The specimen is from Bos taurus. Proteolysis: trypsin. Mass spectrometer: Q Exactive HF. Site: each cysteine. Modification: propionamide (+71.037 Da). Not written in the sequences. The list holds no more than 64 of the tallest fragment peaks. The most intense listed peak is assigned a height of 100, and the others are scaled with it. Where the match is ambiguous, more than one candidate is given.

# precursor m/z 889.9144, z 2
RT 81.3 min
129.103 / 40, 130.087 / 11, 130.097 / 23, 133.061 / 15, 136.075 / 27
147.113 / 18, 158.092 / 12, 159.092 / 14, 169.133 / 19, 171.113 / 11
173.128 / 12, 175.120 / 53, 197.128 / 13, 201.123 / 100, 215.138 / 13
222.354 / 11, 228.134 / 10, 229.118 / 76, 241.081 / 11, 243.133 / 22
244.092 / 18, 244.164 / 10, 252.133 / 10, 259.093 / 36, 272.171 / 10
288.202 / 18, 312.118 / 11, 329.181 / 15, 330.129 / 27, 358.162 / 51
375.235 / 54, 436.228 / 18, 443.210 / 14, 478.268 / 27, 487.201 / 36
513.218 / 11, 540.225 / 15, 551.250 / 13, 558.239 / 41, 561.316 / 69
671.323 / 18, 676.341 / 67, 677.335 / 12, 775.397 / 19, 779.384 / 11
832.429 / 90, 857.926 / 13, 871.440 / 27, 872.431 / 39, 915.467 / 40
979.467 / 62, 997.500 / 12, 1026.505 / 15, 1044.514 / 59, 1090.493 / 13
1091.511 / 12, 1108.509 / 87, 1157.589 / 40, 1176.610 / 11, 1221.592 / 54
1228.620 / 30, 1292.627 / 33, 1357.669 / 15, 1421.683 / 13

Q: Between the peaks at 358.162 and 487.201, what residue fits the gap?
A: Difference 129.039, in line with glutamate (E) (residue mass 129.043).

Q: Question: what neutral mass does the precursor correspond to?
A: 1777.814 Da, i.e. (m/z − 1.00728) × 2.

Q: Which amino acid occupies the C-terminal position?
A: Arginine, i.e. R.

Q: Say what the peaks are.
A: 175.120 is y1; 288.202 is y2; 375.235 is y3; 561.316 is y4; 676.341 is y5; 775.397 is y6; 832.429 is y7; 979.467 is y8; 1108.509 is y9; 1221.592 is y10; 1292.627 is y11; 1421.683 is y12; 229.118 is b2; 358.162 is b3; 487.201 is b4; 558.239 is b5; 671.323 is b6; 158.092 is y1-NH3; 915.467 is y8-CH4SO; 1044.514 is y9-CH4SO; 1090.493 is y9-H2O; 1157.589 is y10-CH4SO; 1357.669 is y12-CH4SO; 540.225 is b5-H2O; 201.123 is a2; 215.138 is internal LE-CO; 241.081 is internal EE-H2O; 243.133 is internal LE; 259.093 is internal EE; 312.118 is internal EEA-H2O; 330.129 is internal EEA; 443.210 is internal LEEA; 159.092 is imm W

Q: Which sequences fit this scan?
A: DLEEALEM(ox)GVDWSLR
Estimated probability: 0.99
Alternatives: none found

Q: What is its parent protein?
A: RNA-splicing ligase RtcB homolog (RTCB, Q5E9T9), residues 167 to 181.

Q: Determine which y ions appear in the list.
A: y1, y2, y3, y4, y5, y6, y7, y8, y9, y10, y11 and y12.

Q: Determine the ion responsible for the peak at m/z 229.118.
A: m/z 229.118 corresponds to b2, i.e. the first 2 residues (DL), charge 1+.

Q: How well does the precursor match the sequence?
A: Theoretical m/z = 889.9169, thus error = -2.8 ppm.